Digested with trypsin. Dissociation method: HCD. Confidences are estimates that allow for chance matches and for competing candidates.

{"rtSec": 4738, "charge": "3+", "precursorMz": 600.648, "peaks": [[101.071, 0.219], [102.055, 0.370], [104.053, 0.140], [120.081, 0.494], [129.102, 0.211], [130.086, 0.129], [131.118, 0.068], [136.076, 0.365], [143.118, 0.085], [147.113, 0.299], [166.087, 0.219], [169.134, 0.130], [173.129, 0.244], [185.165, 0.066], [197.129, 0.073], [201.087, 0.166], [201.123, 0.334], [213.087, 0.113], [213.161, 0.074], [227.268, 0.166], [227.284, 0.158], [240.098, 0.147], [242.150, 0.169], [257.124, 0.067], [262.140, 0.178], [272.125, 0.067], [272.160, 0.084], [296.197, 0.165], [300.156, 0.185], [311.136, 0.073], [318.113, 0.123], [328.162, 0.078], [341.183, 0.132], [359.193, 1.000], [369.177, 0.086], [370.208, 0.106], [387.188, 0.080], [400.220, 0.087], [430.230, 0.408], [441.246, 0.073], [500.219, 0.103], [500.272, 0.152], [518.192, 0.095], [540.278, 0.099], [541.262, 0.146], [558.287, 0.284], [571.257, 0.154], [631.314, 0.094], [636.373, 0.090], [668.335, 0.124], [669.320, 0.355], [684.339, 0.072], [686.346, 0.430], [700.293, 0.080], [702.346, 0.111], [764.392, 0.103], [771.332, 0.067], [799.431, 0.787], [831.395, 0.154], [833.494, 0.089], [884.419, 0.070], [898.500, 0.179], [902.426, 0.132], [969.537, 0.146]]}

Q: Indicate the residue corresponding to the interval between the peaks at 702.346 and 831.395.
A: The match is glutamate (E): gap 129.049, residue mass 129.043.

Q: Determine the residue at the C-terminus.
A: Lysine, i.e. K.

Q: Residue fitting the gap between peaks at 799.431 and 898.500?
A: It works out to 99.069, which fits valine (V) (residue mass 99.068).

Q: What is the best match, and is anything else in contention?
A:
#1 LSLADMAEAVLQQAPDK, probability 99%

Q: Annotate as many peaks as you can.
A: 147.11 is y1 | 262.14 is y2 | 359.19 is y3 | 430.23 is y4 | 558.29 is y5 | 686.35 is y6 | 799.43 is y7 | 400.22 is y7 2+ | 898.50 is y8 | 969.54 is y9 | 201.12 is b2 | 500.27 is b5 | 631.31 is b6 | 702.35 is b7 | 831.40 is b8 | 902.43 is b9 | 129.10 is y1-H2O | 130.09 is y1-NH3 | 341.18 is y3-H2O | 540.28 is y5-H2O | 541.26 is y5-NH3 | 668.34 is y6-H2O | 669.32 is y6-NH3 | 296.20 is b3-H2O | 684.34 is b7-H2O | 884.42 is b9-H2O | 173.13 is a2 | 185.17 is internal-VL-CO | 201.09 is internal-AE | 213.09 is internal-PD | 213.16 is internal-VL | 242.15 is internal-LQ | 257.12 is internal-QQ | 272.13 is internal-AEA | 272.16 is internal-SLA | 300.16 is internal-LAD | 318.11 is internal-ADM | 328.16 is internal-QQA | 370.21 is internal-LQQ | 387.19 is internal-SLAD | 441.25 is internal-LQQA | 101.07 is Imm-Q | 102.06 is Imm-E | 104.05 is Imm-M